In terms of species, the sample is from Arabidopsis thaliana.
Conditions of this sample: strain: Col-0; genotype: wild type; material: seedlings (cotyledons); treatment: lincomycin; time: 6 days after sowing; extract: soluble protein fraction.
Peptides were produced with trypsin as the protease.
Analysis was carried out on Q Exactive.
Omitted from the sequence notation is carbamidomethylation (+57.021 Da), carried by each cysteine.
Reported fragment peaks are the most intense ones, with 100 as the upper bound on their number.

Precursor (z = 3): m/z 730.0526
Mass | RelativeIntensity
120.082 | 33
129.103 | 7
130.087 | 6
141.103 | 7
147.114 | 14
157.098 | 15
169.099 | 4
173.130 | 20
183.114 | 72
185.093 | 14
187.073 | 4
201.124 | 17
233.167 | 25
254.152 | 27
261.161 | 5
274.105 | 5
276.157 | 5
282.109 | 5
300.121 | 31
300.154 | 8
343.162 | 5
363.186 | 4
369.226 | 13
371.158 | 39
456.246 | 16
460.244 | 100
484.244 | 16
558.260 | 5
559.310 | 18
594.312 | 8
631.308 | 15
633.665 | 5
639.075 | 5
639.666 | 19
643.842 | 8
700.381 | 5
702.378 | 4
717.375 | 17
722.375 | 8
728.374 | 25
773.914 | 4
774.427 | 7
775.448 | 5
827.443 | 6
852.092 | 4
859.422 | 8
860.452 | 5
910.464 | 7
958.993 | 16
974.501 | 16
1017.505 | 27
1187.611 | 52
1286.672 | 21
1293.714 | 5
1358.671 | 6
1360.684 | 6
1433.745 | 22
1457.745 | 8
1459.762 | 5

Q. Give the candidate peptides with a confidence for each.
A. ISAPSDALFVGLGTHYVPSEK - very high

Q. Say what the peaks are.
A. 147.11 (y1 +K), 276.16 (y2 +E), 363.19 (y3 +S), 460.24 (y4 +P), 559.31 (y5 +V), 722.38 (y6 +Y), 859.42 (y7 +H), 1017.51 (y9 +GT), 1187.61 (y11 +GL), 594.31 (y11(2+)), 1286.67 (y12 +V), 643.84 (y12(2+)), 1433.75 (y13 +F), 717.38 (y13(2+)), 773.91 (y14(2+) +L), 910.46 (y17(2+) +SDA), 958.99 (y18(2+) +P), 639.67 (y18(3+)), 201.12 (b2 +IS), 456.25 (b5 +APS), 129.10 (y1-18), 130.09 (y1-17), 183.11 (b2-18), 254.15 (b3-18), 173.13 (a2), 141.10 (int. AP-28), 157.10 (int. VG), 169.10 (int. AP), 185.09 (int. PS), 187.07 (int. DA), 233.17 (int. LF-28), 261.16 (int. LF), 274.11 (int. SDA), 282.11 (int. PSD-18), 300.12 (int. PSD), 300.15 (int. DAL), 343.16 (int. SAPS), 371.16 (int. APSD), 484.24 (int. PSDAL), 631.31 (int. PSDALF), 120.08 (immonium F)